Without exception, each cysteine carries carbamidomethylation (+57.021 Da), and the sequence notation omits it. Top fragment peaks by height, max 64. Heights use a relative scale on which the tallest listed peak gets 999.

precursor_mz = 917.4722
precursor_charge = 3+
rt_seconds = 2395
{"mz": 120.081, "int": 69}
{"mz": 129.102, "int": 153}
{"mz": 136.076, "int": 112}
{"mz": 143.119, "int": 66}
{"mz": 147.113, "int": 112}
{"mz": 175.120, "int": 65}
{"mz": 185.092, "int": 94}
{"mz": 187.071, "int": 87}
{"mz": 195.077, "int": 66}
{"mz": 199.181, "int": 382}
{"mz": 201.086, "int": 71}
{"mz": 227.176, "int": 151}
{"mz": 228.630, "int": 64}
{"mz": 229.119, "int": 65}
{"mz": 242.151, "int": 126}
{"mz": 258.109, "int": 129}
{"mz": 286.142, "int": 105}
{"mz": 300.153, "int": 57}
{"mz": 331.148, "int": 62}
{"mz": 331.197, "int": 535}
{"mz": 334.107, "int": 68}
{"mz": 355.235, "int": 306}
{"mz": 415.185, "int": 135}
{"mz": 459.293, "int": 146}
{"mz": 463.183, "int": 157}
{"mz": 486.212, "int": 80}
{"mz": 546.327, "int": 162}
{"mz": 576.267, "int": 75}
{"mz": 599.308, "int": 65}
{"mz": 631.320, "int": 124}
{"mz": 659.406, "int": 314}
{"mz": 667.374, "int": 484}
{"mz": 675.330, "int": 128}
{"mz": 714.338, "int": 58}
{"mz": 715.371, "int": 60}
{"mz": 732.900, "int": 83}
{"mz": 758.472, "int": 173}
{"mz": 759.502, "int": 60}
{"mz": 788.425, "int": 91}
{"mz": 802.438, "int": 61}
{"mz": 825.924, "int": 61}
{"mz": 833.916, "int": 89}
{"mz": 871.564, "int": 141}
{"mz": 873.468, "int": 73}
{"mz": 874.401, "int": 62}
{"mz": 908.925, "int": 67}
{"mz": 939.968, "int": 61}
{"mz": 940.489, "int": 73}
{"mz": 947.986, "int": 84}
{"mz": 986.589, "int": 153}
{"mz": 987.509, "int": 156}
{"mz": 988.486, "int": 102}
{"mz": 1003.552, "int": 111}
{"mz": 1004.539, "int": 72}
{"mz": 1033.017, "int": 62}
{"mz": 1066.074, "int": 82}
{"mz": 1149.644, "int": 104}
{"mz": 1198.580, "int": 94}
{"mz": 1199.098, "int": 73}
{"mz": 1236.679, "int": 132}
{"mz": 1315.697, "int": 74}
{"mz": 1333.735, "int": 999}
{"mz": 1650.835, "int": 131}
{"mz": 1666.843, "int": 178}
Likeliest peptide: ILQM[Oxidation]AEGIDIGEMPSYDLVLSKPSK
Assignment confidence: tentative
Runners-up: ILQMAEGIDIGEM[Oxidation]PSYDLVLSKPSK - tentative
From protein: NF-kappa-B-repressing factor (NKRF, O15226)
Protein positions: 4-28
Protein's organism: Homo sapiens
Identified fragments under the best match: y12 at 1333.735 | y3 at 331.197 | y12 2+ at 667.374 | a2 at 199.181 | y6 at 659.406 | b3 at 355.235 | y7 at 758.472 | y5 at 546.327 | int PSYD at 463.183 | y18-H2O 2+ at 987.509 | y1-H2O at 129.102 | y9 at 986.589 | b2 at 227.176 | y4 at 459.293 | y8 at 871.564 | int EGID at 415.185 | y11 at 1236.679 | y15 at 1650.835 | int AEG at 258.109 | int PSYDLV at 675.330 | int LQ at 242.151 | y1 at 147.113 | imm. Y at 136.076 | int GID at 286.142 | y10 at 1149.644 | int PS at 185.092 | y22 2+ at 1198.580 | int EG at 187.071 | y13 2+ at 732.900 | int PSYDL at 576.267 | y16-H2O 2+ at 873.468 | int AE at 201.086 | int ID at 229.119 | y15 2+ at 825.924 | y17 2+ at 939.968 | int EGI at 300.153

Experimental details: The sample was prepared from Homo sapiens. Sample conditions: strain: A431; treatment: BH3-mimetic cocktail (ABT-737 plus S63845); dose: 2.5 µM ABT-737, 0.5 µM S63845. The peptides result from digestion with trypsin. Acquisition: HCD on Orbitrap Eclipse.